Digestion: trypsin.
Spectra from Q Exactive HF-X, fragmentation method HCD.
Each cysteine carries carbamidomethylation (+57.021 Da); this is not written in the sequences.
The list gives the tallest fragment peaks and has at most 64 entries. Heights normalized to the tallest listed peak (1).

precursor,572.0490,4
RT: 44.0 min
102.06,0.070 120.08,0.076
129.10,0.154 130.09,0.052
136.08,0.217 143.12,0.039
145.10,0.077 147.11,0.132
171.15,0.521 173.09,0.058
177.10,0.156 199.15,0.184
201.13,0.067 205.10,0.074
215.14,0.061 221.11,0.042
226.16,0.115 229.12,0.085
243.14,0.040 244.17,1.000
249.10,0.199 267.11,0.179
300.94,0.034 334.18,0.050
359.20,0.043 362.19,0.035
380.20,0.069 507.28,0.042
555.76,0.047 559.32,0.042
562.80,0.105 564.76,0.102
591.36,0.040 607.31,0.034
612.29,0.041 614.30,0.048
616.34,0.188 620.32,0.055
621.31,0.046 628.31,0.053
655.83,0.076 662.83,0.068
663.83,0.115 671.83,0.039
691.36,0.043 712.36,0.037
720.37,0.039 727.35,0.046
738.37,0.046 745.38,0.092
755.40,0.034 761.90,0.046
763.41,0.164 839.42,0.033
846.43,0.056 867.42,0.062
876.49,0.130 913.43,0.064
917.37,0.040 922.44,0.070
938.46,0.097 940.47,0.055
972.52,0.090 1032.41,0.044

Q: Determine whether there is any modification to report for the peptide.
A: No modifications to list.

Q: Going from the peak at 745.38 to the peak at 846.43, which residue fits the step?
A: Gap of 101.05 observed, consistent with residue mass 101.05 for threonine (T).

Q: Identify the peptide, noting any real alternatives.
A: VVEGDYIHRGEALTEGSIDPK
Chance of being right: 0.99

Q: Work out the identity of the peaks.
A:
y1	147.11
y2	244.17
y3	359.20
y5	559.32
y6	616.34
y7	745.38
y8	846.43
y14^2+	755.40
b2	199.15
b11^2+	628.31
b12^2+	663.83
b13^2+	720.37
y1-H2O	129.10
y1-NH3	130.09
y2-H2O	226.16
b14-H2O^2+	761.90
a2	171.15
int(SI)	201.13
int(LT)	215.14
int(VE)	229.12
imm(E)	102.06
imm(Y)	136.08
Looks chimeric with: GLYAAGELTGGLHGENR, 3+, precursor 572.30. Ions: b3 334.18, y5 612.29, y8 839.42, y9 940.47